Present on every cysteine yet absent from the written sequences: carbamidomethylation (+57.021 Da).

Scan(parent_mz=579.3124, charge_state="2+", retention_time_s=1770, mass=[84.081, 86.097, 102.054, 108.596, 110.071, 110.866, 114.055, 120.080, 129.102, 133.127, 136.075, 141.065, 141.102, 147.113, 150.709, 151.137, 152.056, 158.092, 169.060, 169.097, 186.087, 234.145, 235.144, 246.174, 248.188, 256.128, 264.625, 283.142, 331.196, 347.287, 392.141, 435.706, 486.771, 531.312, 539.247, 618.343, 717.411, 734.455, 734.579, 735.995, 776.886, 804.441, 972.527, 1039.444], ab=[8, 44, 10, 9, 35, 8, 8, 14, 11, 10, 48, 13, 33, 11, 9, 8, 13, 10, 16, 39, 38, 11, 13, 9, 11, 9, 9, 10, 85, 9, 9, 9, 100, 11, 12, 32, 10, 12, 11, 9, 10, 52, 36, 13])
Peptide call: ANPASVSTVPSK - 99%
Monoisotopic mass: 1156.6088 Da
Intensity explained: 59%
Bonds covered: 9 of 11
Organism: Homo sapiens
Residues the ladder does not order: A1-N2, T8-V9
Peak identities:
  84.081 Imm-K-NH3
  129.102 y1-H2O
  141.102 int PA-CO
  147.113 y1
  158.092 a2
  169.060 b2-NH3
  169.097 int PA
  186.087 b2
  234.145 y2
  256.128 int PAS
  283.142 b3
  331.196 y3
  486.771 y10^2+
  531.312 y5
  618.343 y6
  717.411 y7
  804.441 y8
  972.527 y10

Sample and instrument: The sample under study is from Homo sapiens. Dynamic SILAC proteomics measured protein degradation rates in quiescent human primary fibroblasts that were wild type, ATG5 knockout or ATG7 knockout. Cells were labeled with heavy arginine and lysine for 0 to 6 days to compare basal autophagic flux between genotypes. Sample conditions: strain: HCA2-hTert; material: primary fibroblasts; genotype: ATG5 knockout; treatment: heavy SILAC labeling (13C6 Arg, 13C6 Lys); time: 4 days of labeling; medium: SILAC MEM with 15% dialyzed FBS; setting: confluent quiescent culture; fraction: 8. For these spectra the fragmentation method was HCD.